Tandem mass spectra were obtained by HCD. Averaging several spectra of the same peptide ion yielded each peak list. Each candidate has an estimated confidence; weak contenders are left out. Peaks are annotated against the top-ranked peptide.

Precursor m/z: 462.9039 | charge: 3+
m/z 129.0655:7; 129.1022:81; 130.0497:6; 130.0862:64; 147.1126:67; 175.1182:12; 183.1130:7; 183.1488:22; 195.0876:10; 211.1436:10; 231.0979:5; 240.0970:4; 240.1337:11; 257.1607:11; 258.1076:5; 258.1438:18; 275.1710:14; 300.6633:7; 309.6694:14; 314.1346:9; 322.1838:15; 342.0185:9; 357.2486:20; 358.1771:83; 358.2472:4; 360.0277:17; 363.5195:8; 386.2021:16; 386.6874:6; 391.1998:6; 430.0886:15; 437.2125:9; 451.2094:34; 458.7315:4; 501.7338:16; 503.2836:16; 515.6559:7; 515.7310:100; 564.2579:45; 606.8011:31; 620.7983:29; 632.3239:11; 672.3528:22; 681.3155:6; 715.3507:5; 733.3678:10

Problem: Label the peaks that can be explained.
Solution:
- y1 +K, 147.1126
- y3 +PI, 357.2486
- y6 +GEE, 672.3528
- b5^2, 300.6633
- b6 +N(deam), 715.3507
- b6^2, 358.1771
- b7^2 +G, 386.6874
- b8^2 +E, 451.2094
- b9^2 +E, 515.7310
- b10^2 +P, 564.2579
- b11^2 +I, 620.7983
- y1-H2O, 129.1022
- y1-NH3, 130.0862
- internal PI-CO, 183.1488
- internal PI, 211.1436
- y3+i, 358.2472

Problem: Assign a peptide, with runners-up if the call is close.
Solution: SRRAEN(deam)GEEPIK, confident

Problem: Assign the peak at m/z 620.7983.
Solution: Ion b11^2 is the peak at m/z 620.7983: the first 11 residues (SRRAENGEEPI), charge 2+.

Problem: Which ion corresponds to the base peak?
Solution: You are looking at b9^2 at m/z 515.7310, which corresponds to the first 9 residues (SRRAENGEE), charge 2+.